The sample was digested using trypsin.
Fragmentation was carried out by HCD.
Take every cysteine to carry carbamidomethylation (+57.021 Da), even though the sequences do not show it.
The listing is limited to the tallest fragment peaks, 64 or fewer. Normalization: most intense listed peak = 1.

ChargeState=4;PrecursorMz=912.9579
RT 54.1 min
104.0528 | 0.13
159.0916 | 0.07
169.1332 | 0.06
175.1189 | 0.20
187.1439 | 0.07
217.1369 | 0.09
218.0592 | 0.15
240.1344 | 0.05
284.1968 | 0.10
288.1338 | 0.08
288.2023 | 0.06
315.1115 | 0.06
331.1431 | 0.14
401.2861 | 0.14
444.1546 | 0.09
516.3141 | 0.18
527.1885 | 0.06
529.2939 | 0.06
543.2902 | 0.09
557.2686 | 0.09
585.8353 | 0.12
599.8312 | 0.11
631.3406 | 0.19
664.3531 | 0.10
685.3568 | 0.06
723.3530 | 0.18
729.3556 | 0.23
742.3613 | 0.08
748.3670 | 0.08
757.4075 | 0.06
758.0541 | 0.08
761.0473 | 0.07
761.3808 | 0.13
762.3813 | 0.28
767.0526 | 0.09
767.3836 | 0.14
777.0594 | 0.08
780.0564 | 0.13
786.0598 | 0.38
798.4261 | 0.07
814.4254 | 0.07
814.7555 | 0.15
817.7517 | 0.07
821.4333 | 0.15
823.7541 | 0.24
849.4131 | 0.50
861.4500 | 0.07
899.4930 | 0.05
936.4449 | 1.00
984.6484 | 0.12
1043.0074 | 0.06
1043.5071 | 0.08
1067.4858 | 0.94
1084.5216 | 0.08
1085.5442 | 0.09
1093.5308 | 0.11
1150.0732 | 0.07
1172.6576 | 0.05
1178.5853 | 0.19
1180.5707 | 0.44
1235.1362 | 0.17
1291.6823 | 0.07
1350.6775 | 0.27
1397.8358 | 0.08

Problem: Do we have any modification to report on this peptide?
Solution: No modifications to list.

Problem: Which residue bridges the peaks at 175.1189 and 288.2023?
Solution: Gap 113.0834: leucine or isoleucine (L/I), residue mass 113.0841.

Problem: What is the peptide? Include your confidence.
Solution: DIRGDKITWIEGKEPGCETIGLLMSSMDDLIR
P(correct): 99%

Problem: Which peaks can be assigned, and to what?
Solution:
- imm(M), 104.0528
- imm(W), 159.0916
- y1, 175.1189
- int. GC, 218.0592
- int. IGL, 284.1968
- int. TW, 288.1338
- y2, 288.2023
- int. PGC, 315.1115
- y3, 401.2861
- int. EPGC, 444.1546
- y4, 516.3141
- b9^2+, 543.2902
- b5, 557.2686
- b10^2+, 599.8312
- y5, 631.3406
- b11^2+, 664.3531
- b6, 685.3568
- b19^3+, 729.3556
- y6, 762.3813
- b20^3+, 767.0526
- b20^3+ 13C, 767.3836
- b21^3+, 786.0598
- b14^2+, 821.4333
- b22^3+, 823.7541
- y7, 849.4131
- b23^3+, 861.4500
- b8, 899.4930
- y8, 936.4449
- b18^2+, 1043.0074
- b18^2+ 13C, 1043.5071
- y9, 1067.4858
- b19-H2O^2+, 1084.5216
- b19^2+, 1093.5308
- b20^2+, 1150.0732
- b21^2+, 1178.5853
- y10, 1180.5707
- b22^2+, 1235.1362
- y12, 1350.6775

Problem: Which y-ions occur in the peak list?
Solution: y1, y2, y3, y4, y5, y6, y7, y8, y9, y10 and y12.